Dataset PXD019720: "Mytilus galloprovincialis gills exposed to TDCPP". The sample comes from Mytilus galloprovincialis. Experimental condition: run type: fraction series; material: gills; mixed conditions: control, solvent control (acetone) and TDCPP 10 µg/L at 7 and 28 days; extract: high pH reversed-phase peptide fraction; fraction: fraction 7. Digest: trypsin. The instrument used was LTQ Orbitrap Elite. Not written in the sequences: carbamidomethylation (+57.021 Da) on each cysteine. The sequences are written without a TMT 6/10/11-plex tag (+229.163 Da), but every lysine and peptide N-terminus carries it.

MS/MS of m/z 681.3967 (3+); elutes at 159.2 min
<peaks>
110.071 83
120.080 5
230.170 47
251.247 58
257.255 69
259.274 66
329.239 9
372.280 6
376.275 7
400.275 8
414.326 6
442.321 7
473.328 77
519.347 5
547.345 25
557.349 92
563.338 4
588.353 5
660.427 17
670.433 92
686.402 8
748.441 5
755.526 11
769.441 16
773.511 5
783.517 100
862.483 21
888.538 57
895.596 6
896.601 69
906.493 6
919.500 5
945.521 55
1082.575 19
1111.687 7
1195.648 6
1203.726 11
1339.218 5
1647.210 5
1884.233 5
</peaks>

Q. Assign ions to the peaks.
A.
mz,ion
110.07,imm(H)
230.17,tag ion
329.24,b1
414.33,a2
442.32,b2
557.35,b3
670.43,b4
686.40,NKVD internal
748.44,y5
755.53,a5
783.52,b5
862.48,y6
896.60,b6
945.52,y7-CH4SO
1082.58,y8-CH4SO

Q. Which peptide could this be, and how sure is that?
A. VIDLLLHM[+15.9949]NKVDSA (secure)

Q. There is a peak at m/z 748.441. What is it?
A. For m/z 748.441, the assignment is y5: the last 5 residues (KVDSA), charge 1+.

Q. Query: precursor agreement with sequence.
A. The expected m/z is 681.3955, making the error +1.7 ppm.

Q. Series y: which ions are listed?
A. y5 and y6.

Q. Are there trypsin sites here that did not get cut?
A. Cleavage was missed after K10, for a total of 1.